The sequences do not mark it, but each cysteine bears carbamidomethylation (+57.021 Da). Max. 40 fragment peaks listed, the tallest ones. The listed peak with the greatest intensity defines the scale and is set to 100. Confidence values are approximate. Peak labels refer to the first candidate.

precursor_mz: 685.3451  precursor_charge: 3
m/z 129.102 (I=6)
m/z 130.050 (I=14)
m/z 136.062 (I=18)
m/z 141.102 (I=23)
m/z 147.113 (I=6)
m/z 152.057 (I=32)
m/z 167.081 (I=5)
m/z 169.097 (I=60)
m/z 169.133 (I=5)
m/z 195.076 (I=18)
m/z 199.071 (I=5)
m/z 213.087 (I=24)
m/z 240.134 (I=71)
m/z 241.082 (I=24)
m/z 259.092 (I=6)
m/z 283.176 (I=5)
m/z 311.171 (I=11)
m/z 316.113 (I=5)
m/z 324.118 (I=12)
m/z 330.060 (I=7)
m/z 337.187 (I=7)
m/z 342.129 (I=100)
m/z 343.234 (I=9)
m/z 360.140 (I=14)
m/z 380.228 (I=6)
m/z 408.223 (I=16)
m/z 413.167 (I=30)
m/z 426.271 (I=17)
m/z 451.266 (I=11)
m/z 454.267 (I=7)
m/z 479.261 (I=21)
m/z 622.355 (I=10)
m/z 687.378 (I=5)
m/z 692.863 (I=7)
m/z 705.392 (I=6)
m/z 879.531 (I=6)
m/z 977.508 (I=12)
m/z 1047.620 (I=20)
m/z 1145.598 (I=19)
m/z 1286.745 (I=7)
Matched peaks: {"y_1-H2O": 129.102, "b_1": 130.050, "internal AP-CO": 141.102, "y_1": 147.113, "internal AP": 169.097, "internal APA": 240.134, "b_2-H2O": 241.082, "b_2": 259.092, "internal APAA": 311.171, "internal PAAP": 337.187, "b_3-H2O": 342.129, "y_3": 343.234, "b_3": 360.140, "internal PAAPA": 408.223, "b_4-H2O": 413.167, "y_4-H3PO4": 426.271, "internal PVEK": 454.267, "internal PAAPAA": 479.261, "internal PAPVEK": 622.355, "y_13 2+": 692.863, "y_8-H3PO4": 879.531, "y_8": 977.508, "y_10-H3PO4": 1047.620, "y_10": 1145.598, "y_13-H3PO4": 1286.745}
Putative peptide: [Acetyl]-SETAPAAPAAPAPVEKT[Phospho]PVK (confidence 0.90)
Modified residues: acetylation on the N-terminus and phosphorylation on T17 | Chemical formula: C88H145N22O32P | Calculated mass: 2053.0133 Da | Error: +0.1 ppm | Backbone bonds with an ion: 8 of 19 | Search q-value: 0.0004 | Protein match: Histone H1.3 (H1-3, P43277) | Protein's organism: Mus musculus | Measured neutral mass: 2053.013 Da

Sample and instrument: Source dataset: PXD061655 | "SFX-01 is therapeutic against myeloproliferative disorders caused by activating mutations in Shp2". The analysed material came from Mus musculus. Sample conditions: material: CD11b+ myeloid bone marrow cells; genotype: Ptpn11 D61G heterozygous; time: 2 h; medium: serum-free medium; extract: TiO2-enriched phosphopeptides. The protease used was trypsin. The instrument was Q Exactive.